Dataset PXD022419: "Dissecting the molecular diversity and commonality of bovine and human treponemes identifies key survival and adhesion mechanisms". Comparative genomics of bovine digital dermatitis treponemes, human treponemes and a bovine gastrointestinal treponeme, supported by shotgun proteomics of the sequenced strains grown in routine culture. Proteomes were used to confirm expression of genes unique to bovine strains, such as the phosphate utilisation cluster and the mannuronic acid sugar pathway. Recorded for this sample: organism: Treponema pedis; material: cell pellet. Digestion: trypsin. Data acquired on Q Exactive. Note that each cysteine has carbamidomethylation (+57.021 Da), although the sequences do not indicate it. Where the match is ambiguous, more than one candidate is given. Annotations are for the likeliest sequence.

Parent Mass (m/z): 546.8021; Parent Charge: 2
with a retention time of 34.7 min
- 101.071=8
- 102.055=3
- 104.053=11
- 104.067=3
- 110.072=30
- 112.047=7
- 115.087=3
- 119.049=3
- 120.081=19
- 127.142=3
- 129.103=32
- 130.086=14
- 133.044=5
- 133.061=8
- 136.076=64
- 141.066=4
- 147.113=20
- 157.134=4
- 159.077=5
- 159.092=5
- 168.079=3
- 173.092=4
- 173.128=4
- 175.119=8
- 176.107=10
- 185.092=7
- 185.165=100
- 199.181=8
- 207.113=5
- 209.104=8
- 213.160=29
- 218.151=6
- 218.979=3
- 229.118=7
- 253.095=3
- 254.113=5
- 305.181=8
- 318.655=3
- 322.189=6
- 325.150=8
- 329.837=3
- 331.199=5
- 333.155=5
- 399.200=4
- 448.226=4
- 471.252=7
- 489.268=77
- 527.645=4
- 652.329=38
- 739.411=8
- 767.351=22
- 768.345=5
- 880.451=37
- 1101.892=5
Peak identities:
185.165 → a2
489.268 → y5
136.076 → imm Y
652.329 → y6
880.451 → y8
129.103 → y1-H2O
213.160 → b2
767.351 → y7
147.113 → y1
130.086 → y1-NH3
305.181 → y3
185.092 → PS internal
471.252 → y5-H2O
229.118 → ID internal
218.151 → y2
159.077 → SA internal
141.066 → SA-H2O internal
Peptide: VIIDYPSSAK
How sure: near certain
Modifications: none
Formula: C50H81N11O16
Calculated monoisotopic mass: 1091.5863 Da
Mass error: +3.1 ppm
Bonds covered: 7 of 9
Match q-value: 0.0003
Stretches of unproven order: V1-I2, P6-S7